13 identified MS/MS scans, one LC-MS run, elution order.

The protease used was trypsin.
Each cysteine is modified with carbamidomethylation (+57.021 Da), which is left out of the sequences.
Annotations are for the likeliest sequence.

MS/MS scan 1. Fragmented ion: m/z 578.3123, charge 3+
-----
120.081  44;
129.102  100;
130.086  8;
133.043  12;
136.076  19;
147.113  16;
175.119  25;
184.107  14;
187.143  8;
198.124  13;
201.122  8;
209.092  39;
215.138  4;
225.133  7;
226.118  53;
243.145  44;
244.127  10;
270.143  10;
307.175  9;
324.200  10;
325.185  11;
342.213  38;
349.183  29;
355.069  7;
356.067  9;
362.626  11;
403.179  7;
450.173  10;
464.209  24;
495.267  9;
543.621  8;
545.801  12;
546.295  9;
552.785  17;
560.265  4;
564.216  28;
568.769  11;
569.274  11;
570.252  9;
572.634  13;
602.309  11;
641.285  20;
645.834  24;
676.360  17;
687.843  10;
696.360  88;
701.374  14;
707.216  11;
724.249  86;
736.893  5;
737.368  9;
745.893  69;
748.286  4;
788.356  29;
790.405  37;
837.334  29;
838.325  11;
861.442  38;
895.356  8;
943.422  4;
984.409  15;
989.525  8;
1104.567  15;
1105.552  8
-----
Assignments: 175.119 -> y1, 349.183 -> y3, 464.209 -> y4, 676.360 -> y6, 790.405 -> y7, 861.442 -> y8, 495.267 -> y9(2+), 1104.567 -> y10, 552.785 -> y10(2+), 645.834 -> y12(2+), 696.360 -> y13(2+), 745.893 -> y14(2+), 243.145 -> b2, 342.213 -> b3, 560.265 -> y5-17, 687.843 -> y13-17(2+), 736.893 -> y14-18(2+), 225.133 -> b2-18, 226.118 -> b2-17, 324.200 -> b3-18, 325.185 -> b3-17, 572.634 -> p-17(3+), 201.122 -> int VT, 244.127 -> int DK, 403.179 -> int TSVD
Putative peptide: NKVTSVDKANVLDSSR
Est. probability: 99%
Competing matches: none
Elemental formula: C71H125N23O27
Residues the ladder does not order: N1-K2, S5-V6, V11-L12

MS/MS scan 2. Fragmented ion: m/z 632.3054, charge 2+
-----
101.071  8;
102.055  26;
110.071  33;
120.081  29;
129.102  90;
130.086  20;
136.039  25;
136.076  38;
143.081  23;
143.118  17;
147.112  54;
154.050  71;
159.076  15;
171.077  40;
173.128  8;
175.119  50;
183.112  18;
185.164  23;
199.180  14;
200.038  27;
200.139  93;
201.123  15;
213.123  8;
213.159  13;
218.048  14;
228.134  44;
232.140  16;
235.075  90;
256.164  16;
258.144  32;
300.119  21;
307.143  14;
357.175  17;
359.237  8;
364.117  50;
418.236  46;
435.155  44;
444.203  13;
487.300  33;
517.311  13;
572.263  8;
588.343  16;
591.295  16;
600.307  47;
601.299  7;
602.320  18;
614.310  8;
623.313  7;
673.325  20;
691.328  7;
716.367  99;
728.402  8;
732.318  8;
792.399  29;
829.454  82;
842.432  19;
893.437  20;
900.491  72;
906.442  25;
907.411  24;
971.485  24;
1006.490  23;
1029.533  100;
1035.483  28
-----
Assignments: 175.119 -> y1, 359.237 -> y3, 487.300 -> y4, 602.320 -> y5, 716.367 -> y6, 829.454 -> y7, 900.491 -> y8, 1029.533 -> y9, 235.075 -> b2, 364.117 -> b3, 435.155 -> b4, 171.077 -> b2-64, 300.119 -> b3-64, 600.307 -> p-64(2+), 101.071 -> immonium Q, 102.055 -> immonium E
Putative peptide: SM[+15.9949]EAINDQALR
Est. probability: 99%
Competing matches: none
Elemental formula: C50H86N16O20S
Residues the ladder does not order: S1-M2, A9-L10

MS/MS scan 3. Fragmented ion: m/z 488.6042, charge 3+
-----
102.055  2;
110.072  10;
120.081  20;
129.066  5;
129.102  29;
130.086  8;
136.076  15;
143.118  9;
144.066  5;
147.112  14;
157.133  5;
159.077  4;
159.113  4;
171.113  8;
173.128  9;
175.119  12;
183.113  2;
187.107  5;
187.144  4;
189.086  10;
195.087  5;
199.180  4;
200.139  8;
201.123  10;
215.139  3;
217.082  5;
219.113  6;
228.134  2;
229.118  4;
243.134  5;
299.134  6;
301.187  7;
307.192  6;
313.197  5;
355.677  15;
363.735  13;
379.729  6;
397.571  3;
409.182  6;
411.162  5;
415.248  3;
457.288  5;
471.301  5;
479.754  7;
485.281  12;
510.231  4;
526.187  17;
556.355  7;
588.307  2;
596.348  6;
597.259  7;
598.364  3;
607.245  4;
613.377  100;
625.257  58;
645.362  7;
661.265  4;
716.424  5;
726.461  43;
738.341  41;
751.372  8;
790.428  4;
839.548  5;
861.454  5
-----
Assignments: 147.112 -> y1, 301.187 -> y3, 457.288 -> y4, 556.355 -> y5, 613.377 -> y6, 307.192 -> y6(2+), 726.461 -> y7, 363.735 -> y7(2+), 839.548 -> y8, 397.571 -> y11(3+), 217.082 -> b2, 411.162 -> b4, 526.187 -> b5, 625.257 -> b6, 738.341 -> b7, 129.102 -> y1-18, 130.086 -> y1-17, 187.107 -> y2-17, 596.348 -> y6-17, 607.245 -> b6-18, 189.086 -> a2, 597.259 -> a6, 143.118 -> int IG-28, 159.077 -> int TG, 171.113 -> int IG, 195.087 -> int GH, 313.197 -> int GVR, 409.182 -> int GHDV, 110.072 -> immonium H
Putative peptide: DTGHDVIIGVRPGK
Est. probability: 99%
Competing matches: none
Elemental formula: C63H106N20O20
Residues the ladder does not order: D1-T2, P12-G13

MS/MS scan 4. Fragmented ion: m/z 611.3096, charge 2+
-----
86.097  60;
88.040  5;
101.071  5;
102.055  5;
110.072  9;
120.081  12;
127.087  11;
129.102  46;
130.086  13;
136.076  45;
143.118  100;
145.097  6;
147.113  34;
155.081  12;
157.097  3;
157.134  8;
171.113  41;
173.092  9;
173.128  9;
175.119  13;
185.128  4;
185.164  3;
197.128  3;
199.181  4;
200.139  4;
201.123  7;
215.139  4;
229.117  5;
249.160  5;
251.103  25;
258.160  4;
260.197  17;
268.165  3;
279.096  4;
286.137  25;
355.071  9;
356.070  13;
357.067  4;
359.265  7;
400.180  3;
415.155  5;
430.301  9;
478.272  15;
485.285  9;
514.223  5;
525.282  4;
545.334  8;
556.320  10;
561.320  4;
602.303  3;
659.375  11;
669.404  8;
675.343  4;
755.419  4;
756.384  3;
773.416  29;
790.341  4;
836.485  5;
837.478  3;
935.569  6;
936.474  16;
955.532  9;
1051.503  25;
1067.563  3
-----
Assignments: 147.113 -> y1, 260.197 -> y2, 359.265 -> y3, 430.301 -> y4, 545.334 -> y5, 659.375 -> y6, 773.416 -> y7, 936.474 -> y8, 1051.503 -> y9, 171.113 -> b2, 286.137 -> b3, 129.102 -> y1-18, 130.086 -> y1-17, 756.384 -> y7-17, 143.118 -> a2, 602.303 -> p-18(2+), 201.123 -> int LD-28, 229.117 -> int LD, 251.103 -> int DY-28, 279.096 -> int DY, 400.180 -> int NDAV, 415.155 -> int NNDA, 86.097 -> immonium L/I, 88.040 -> immonium D, 136.076 -> immonium Y
Putative peptide: GLDYNNDAVIK
Est. probability: 99%
Competing matches: none
Elemental formula: C53H84N14O19
Residues the ladder does not order: G1-L2

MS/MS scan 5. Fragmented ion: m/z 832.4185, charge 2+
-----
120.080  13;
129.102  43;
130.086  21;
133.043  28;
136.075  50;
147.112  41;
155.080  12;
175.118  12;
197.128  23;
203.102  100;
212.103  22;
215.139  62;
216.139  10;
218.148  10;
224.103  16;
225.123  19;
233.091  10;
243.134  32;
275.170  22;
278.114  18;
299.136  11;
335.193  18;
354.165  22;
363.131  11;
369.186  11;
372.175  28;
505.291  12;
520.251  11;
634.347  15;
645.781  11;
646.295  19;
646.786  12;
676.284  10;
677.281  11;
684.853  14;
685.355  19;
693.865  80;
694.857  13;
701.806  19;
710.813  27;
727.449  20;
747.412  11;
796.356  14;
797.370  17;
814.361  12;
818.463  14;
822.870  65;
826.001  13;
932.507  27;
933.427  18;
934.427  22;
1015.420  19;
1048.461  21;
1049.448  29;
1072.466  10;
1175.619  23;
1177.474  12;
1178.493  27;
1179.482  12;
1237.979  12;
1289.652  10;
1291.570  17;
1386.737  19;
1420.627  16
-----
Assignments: 147.112 -> y1, 335.193 -> y3, 505.291 -> y5, 634.347 -> y6, 747.412 -> y7, 818.463 -> y8, 932.507 -> y9, 1175.619 -> y12, 1289.652 -> y13, 1386.737 -> y14, 693.865 -> y14(2+), 278.114 -> b2, 129.102 -> y1-18, 130.086 -> y1-17, 684.853 -> y14-18(2+), 685.355 -> y14-17(2+), 136.075 -> immonium Y
Putative peptide: YNPNGSVNAIEGITSK
Est. probability: 99%
Competing matches: none
Elemental formula: C71H114N20O26
Residues the ladder does not order: Y1-N2, G5-V7, G12-I13, T14-S15
Probable co-eluting peptide: EIELEDHFENMGAK, 2+, precursor 831.38. Ions: 218.148 -> y2, 243.134 -> b2, 275.170 -> y3, 372.175 -> b3, 520.251 -> y5, 933.427 -> y8

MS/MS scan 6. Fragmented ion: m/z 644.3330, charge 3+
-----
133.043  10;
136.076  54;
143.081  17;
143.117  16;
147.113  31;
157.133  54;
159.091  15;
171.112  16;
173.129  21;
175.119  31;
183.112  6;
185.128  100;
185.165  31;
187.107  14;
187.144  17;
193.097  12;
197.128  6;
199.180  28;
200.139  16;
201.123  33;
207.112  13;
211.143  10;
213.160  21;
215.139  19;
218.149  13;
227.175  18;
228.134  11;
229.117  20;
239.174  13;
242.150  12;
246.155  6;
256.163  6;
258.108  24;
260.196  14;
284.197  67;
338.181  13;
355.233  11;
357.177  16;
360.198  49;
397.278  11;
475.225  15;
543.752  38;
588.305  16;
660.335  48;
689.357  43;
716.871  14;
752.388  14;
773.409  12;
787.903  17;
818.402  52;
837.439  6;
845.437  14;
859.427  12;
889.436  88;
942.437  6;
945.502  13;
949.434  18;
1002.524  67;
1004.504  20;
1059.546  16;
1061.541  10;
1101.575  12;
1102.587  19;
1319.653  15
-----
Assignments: 147.113 -> y1, 218.149 -> y2, 845.437 -> y7, 1059.546 -> y9, 1319.653 -> y11, 660.335 -> y11(2+), 716.871 -> y12(2+), 752.388 -> y13(2+), 787.903 -> y14(2+), 837.439 -> y15(2+), 143.081 -> b2, 258.108 -> b3, 357.177 -> b4, 200.139 -> y2-18, 201.123 -> y2-17, 242.150 -> int VAA, 256.163 -> int AAL, 355.233 -> int VAAL, 136.076 -> immonium Y
Putative peptide: AADVAALPYDVVNREEAK
Est. probability: 99%
Competing matches: none
Elemental formula: C84H135N23O29
Residues the ladder does not order: P8-Y9, D10-V11, V12-E16

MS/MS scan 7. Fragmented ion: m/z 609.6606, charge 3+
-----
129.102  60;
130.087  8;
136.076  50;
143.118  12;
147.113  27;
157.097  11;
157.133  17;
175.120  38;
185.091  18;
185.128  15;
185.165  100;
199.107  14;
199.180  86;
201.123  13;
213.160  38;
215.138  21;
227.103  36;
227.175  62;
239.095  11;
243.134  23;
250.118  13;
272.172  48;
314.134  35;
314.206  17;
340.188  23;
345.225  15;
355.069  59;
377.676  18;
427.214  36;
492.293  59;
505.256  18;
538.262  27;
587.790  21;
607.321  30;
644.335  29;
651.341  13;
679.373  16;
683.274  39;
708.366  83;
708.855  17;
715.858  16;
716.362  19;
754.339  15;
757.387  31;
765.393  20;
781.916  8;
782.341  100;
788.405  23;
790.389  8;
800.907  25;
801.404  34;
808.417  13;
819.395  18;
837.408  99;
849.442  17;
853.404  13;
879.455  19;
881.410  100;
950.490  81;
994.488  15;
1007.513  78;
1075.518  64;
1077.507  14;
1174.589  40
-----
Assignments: 175.120 -> y1, 651.341 -> y5, 788.405 -> y6, 1075.518 -> y9, 538.262 -> y9(2+), 1174.589 -> y10, 587.790 -> y10(2+), 644.335 -> y11(2+), 708.855 -> y12(2+), 757.387 -> y13(2+), 505.256 -> y13(3+), 800.907 -> y14(2+), 227.175 -> b2, 314.206 -> b3, 199.180 -> a2, 314.134 -> int SPE, 340.188 -> int PEI, 136.076 -> immonium Y, 801.404 -> y14(2+)+i
Putative peptide: ILSPEIVGTEHYEIAR
Est. probability: 99%
Competing matches: none
Elemental formula: C82H131N21O26
Residues the ladder does not order: G8-E10, Y12-A15

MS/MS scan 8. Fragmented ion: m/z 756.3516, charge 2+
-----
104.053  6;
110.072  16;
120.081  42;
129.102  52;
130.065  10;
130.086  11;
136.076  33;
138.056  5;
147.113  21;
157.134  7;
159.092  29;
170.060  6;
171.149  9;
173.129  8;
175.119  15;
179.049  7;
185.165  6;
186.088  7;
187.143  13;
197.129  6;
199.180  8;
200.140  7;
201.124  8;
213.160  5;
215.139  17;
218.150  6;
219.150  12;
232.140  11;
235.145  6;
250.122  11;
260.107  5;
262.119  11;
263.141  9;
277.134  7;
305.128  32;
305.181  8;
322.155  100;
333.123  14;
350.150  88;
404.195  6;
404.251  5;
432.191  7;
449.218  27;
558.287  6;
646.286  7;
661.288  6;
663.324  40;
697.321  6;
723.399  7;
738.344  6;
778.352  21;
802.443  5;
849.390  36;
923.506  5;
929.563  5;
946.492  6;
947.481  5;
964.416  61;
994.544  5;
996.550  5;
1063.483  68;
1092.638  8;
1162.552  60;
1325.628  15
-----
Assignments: 175.119 -> y1, 232.140 -> y2, 778.352 -> y7, 964.416 -> y9, 1063.483 -> y10, 1162.552 -> y11, 1325.628 -> y12, 350.150 -> b2, 449.218 -> b3, 322.155 -> a2, 187.143 -> int TL-28, 197.129 -> int TL-18, 215.139 -> int TL, 235.145 -> int YV-28, 263.141 -> int YV, 432.191 -> int GCTL, 136.076 -> immonium Y, 159.092 -> immonium W
Putative peptide: WYVVDADGCTLGR
Est. probability: 99%
Competing matches: none
Elemental formula: C66H98N18O21S
Residues the ladder does not order: D5-A6, D7-L11

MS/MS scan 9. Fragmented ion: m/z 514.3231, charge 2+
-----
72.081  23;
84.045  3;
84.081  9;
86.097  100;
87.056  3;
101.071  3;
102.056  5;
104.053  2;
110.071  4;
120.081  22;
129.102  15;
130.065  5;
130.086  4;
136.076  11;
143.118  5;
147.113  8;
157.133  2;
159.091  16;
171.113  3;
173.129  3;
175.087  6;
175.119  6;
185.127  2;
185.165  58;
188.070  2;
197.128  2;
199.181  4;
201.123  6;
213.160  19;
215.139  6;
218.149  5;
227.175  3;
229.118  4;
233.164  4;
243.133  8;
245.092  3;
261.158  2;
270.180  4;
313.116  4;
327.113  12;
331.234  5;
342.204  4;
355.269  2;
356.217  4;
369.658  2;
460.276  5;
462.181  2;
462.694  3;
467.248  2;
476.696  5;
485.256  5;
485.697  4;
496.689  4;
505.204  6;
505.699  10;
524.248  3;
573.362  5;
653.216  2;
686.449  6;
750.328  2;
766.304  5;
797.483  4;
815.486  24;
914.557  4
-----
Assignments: 147.113 -> y1, 218.149 -> y2, 331.234 -> y3, 460.276 -> y4, 573.362 -> y5, 686.449 -> y6, 815.486 -> y7, 914.557 -> y8, 213.160 -> b2, 342.204 -> b3, 129.102 -> y1-18, 130.086 -> y1-17, 201.123 -> y2-17, 797.483 -> y7-18, 185.165 -> a2, 157.133 -> int LA-28, 185.127 -> int LA, 199.181 -> int LL-28, 215.139 -> int EL-28, 227.175 -> int LL, 229.118 -> int VE, 243.133 -> int EL, 356.217 -> int ELL, 72.081 -> immonium V, 84.045 -> immonium E-18, 84.081 -> immonium K-17, 86.097 -> immonium L/I, 102.056 -> immonium E
Putative peptide: LVELLELAK
Est. probability: 99%
Competing matches: none
Elemental formula: C48H86N10O14
Residues the ladder does not order: none

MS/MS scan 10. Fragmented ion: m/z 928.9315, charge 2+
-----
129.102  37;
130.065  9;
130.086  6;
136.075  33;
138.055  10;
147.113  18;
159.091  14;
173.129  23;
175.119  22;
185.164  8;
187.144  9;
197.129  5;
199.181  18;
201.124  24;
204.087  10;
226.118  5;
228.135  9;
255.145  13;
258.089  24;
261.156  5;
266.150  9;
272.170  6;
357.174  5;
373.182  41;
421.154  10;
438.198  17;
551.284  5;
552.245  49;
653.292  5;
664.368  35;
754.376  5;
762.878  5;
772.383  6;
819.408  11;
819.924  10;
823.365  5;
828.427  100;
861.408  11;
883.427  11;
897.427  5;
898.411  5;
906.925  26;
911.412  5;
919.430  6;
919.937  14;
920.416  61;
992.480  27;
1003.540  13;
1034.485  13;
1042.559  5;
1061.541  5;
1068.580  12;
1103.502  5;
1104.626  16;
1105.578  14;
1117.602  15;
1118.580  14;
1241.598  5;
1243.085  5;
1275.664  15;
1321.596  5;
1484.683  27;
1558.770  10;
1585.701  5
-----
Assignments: 175.119 -> y1, 272.170 -> y2, 1034.485 -> y8, 1321.596 -> y10, 1484.683 -> y11, 373.182 -> b3, 823.365 -> b6, 920.416 -> b7, 1585.701 -> b12, 255.145 -> y2-17, 919.430 -> y7-18, 919.937 -> p-18(2+), 136.075 -> immonium Y, 159.091 -> immonium W
Putative peptide: RTDYTWPCTWFAPR
Est. probability: 90%
Competing matches: none
Elemental formula: C86H117N23O22S
Residues the ladder does not order: R1-D3, T5-W6, C8-A12

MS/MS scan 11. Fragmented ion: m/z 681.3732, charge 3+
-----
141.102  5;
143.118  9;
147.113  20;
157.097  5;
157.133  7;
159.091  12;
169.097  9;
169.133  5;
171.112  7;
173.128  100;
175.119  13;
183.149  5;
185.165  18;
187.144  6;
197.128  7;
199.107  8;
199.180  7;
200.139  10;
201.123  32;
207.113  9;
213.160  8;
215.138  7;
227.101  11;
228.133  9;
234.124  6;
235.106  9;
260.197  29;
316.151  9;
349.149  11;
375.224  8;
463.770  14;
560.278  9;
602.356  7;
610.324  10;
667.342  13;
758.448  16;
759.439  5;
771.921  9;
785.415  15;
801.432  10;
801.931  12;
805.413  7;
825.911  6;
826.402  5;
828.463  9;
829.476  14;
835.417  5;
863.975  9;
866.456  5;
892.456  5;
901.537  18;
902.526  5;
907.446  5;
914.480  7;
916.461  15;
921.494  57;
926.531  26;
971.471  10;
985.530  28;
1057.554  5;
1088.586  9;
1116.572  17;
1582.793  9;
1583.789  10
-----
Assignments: 147.113 -> y1, 260.197 -> y2, 375.224 -> y3, 602.356 -> y5, 758.448 -> y7, 829.476 -> y8, 926.531 -> y9, 463.770 -> y9(2+), 771.921 -> y14(2+), 828.463 -> y15(2+), 863.975 -> y16(2+), 921.494 -> y17(2+), 201.123 -> b2, 316.151 -> b3, 985.530 -> b9, 1116.572 -> b10, 173.128 -> a2, 141.102 -> int PA-28, 157.097 -> int GV, 169.097 -> int PA, 200.139 -> int NI-28, 228.133 -> int NI
Putative peptide: TVDALSRLEMPAGVNIDIK
Est. probability: 99%
Competing matches: none
Elemental formula: C88H152N24O29S
Residues the ladder does not order: T1-V2, S6-E9, G13-V14, N15-I16

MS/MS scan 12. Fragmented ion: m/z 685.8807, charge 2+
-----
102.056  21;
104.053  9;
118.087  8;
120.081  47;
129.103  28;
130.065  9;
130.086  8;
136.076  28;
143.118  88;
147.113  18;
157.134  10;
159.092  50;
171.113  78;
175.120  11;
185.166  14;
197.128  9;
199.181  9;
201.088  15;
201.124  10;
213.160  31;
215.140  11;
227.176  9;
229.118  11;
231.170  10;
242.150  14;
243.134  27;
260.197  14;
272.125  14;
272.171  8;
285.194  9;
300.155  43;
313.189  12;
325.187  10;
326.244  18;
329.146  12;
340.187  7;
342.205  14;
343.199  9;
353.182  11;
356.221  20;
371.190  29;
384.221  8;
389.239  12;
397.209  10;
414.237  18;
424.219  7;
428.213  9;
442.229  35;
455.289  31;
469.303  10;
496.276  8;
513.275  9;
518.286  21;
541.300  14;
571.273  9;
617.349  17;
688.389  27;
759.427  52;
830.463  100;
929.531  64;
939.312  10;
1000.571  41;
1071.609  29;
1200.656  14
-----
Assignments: 147.113 -> y1, 260.197 -> y2, 389.239 -> y3, 518.286 -> y4, 617.349 -> y5, 688.389 -> y6, 759.427 -> y7, 830.463 -> y8, 929.531 -> y9, 1000.571 -> y10, 1071.609 -> y11, 1200.656 -> y12, 171.113 -> b2, 300.155 -> b3, 371.190 -> b4, 442.229 -> b5, 541.300 -> b6, 129.103 -> y1-18, 130.086 -> y1-17, 353.182 -> b4-18, 424.219 -> b5-18, 143.118 -> a2, 343.199 -> a4, 414.237 -> a5, 201.088 -> int EA, 201.124 -> int VE-28, 215.140 -> int IE-28, 229.118 -> int VE, 242.150 -> int AAV, 243.134 -> int IE, 272.125 -> int EAA, 313.189 -> int AAVA, 102.056 -> immonium E
Putative peptide: GIEAAVAAAVEELK
Est. probability: 99%
Competing matches: none
Elemental formula: C60H103N15O21
Residues the ladder does not order: G1-I2

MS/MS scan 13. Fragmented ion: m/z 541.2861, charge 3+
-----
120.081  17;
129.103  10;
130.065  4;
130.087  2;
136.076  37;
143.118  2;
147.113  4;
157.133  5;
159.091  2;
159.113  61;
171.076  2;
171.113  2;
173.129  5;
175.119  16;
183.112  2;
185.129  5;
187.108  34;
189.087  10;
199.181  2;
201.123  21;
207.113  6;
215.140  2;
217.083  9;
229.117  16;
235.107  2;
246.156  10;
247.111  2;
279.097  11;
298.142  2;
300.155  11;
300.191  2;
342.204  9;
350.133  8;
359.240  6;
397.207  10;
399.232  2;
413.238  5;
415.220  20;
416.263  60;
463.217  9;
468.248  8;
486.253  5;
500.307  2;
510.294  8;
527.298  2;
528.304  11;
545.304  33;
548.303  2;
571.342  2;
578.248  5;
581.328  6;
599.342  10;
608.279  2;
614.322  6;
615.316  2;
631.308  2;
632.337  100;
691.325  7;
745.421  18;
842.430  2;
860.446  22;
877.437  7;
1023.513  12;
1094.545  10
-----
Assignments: 175.119 -> y1, 246.156 -> y2, 359.240 -> y3, 416.263 -> y4, 545.304 -> y5, 632.337 -> y6, 745.421 -> y7, 860.446 -> y8, 1023.513 -> y9, 1094.545 -> y10, 187.108 -> b2, 300.191 -> b3, 415.220 -> b4, 528.304 -> b5, 599.342 -> b6, 877.437 -> b8, 399.232 -> y4-17, 527.298 -> y5-18, 614.322 -> y6-18, 615.316 -> y6-17, 842.430 -> y8-18, 397.207 -> b4-18, 510.294 -> b5-18, 581.328 -> b6-18, 159.113 -> a2, 500.307 -> a5, 571.342 -> a6, 143.118 -> int GL-28, 157.133 -> int IA-28, 171.113 -> int GL, 173.129 -> int IS-28, 183.112 -> int IS-18, 185.129 -> int IA, 189.087 -> int SE-28, 201.123 -> int IS, 207.113 -> int AY-28, 217.083 -> int SE, 229.117 -> int ID, 235.107 -> int AY, 279.097 -> int YD, 300.155 -> int DIA, 342.204 -> int IDI, 350.133 -> int AYD, 413.238 -> int IDIA, 463.217 -> int DIAY, 136.076 -> immonium Y
Putative peptide: SVIDIAYDISEGLAR
Est. probability: 99%
Competing matches: none
Elemental formula: C71H116N18O25
Residues the ladder does not order: S1-V2